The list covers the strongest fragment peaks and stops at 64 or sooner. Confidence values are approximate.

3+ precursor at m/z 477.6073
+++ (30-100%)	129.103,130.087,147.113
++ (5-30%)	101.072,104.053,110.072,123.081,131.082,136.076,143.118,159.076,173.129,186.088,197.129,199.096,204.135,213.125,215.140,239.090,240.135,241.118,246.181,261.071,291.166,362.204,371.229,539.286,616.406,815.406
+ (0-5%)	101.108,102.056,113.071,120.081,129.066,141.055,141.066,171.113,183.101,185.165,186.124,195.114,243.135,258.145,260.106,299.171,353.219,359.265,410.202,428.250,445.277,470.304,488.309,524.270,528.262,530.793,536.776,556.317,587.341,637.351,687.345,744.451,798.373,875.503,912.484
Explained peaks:
| m/z | ion |
|---|---|
| 129.103 | y1-H2O |
| 147.113 | y1 |
| 130.087 | y1-NH3 |
| 240.135 | b2-H2O |
| 246.181 | y2 |
| 104.053 | imm. M |
| 101.072 | imm. Q |
| 616.406 | y5 |
| 241.118 | b2-NH3 |
| 815.406 | b7 |
| 371.229 | b3 |
| 539.286 | b5-NH3 |
| 488.309 | y4 |
| 102.056 | imm. E |
| 556.317 | b5 |
| 359.265 | y3 |
| 470.304 | y4-H2O |
| 798.373 | b7-NH3 |
| 258.145 | b2 |
| 875.503 | y7 |
| 101.108 | a1 |
| 299.171 | IGQ internal |
| 353.219 | b3-H2O |
| 587.341 | y10 2+ |
| 428.250 | b4 |
| 536.776 | b9 2+ |
| 687.345 | b6 |
| 528.262 | b9-NH3 2+ |
| 530.793 | y9 2+ |
| 744.451 | y6 |
Top hit: KEIGQMQKEIVK
Match confidence: 99%
Molecular formula: C62H111N17O19S
Calculated monoisotopic mass: 1429.7963 Da
Share of listed intensity explained: 61%
Source protein: Small ribosomal subunit protein uS2 (rpsB, A0A0K2GB56)
Location: 132-143
Species: Nitrospira moscoviensis
Precursor neutral mass: 1429.800 Da
Order not fixed by the main ion series: K1-E2

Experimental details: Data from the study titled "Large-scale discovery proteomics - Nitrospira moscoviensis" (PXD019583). The biological source of the sample is Nitrospira moscoviensis. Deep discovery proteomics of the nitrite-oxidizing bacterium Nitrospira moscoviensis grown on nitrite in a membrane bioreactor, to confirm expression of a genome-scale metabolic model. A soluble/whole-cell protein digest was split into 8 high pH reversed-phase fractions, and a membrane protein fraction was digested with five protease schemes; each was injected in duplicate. Recorded for this sample: strain: M-1; genome: NZ_CP011801.1; material: cells; medium: NOB mineral salts medium with nitrite; setting: membrane bioreactor, steady state; extract: membrane protein fraction (DDM solubilised). Protein digestion was performed with trypsin. Recorded on Q Exactive.